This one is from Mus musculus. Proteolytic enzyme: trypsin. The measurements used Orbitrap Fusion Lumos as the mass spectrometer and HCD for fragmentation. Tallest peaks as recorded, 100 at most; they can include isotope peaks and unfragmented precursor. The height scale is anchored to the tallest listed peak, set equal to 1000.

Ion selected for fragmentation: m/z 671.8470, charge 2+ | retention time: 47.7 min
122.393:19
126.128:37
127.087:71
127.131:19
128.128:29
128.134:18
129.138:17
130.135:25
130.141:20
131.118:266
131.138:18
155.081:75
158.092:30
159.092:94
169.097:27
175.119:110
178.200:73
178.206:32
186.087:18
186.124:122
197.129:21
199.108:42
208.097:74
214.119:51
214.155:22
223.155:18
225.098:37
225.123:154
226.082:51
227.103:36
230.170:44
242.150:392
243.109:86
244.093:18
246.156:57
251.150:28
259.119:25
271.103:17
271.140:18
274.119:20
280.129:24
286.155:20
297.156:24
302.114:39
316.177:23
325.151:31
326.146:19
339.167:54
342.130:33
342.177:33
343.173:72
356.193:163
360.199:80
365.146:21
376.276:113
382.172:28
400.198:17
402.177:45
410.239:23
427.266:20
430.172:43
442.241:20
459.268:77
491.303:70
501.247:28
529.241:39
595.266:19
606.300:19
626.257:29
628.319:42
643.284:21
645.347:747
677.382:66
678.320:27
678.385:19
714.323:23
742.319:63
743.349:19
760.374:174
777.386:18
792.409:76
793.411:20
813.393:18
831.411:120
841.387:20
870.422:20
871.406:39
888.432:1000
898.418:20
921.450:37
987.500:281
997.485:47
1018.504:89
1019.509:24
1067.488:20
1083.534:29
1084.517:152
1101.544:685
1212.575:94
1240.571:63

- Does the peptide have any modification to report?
  No, there is none to report.

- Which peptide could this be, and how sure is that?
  {"LQNVGADWVNAR": 0.99}

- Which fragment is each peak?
    126.13 reporter ion
  127.13 reporter ion
  128.13 reporter ion
  128.13 reporter ion
  129.14 reporter ion
  130.14 reporter ion
  130.14 reporter ion
  131.14 reporter ion
  158.09 y1-NH3+
  159.09 immonium W
  175.12 y1+
  186.09 int NA
  186.12 int NV-CO
  214.12 int NV
  214.16 a2+
  225.12 b2-NH3+
  242.15 b2+
  243.11 int QN
  244.09 int GAD
  246.16 y2+
  271.14 int NVG
  274.12 int DW-CO
  286.16 int WV
  302.11 int DW
  339.17 b3-NH3+
  342.18 int QNV
  343.17 y3-NH3+
  356.19 b3+
  360.20 y3+
  400.20 int WVN
  430.17 int GADW
  442.24 y4-NH3+
  459.27 y4+
  606.30 y11-H2O++
  628.32 y5-NH3+
  645.35 y5+
  743.35 y6-NH3+
  760.37 y6+
  813.39 y7-H2O+
  831.41 y7+
  870.42 y8-H2O+
  871.41 y8-NH3+
  888.43 y8+
  987.50 y9+
  1083.53 y10-H2O+
  1084.52 y10-NH3+
  1101.54 y10+
  1212.58 y11-NH3+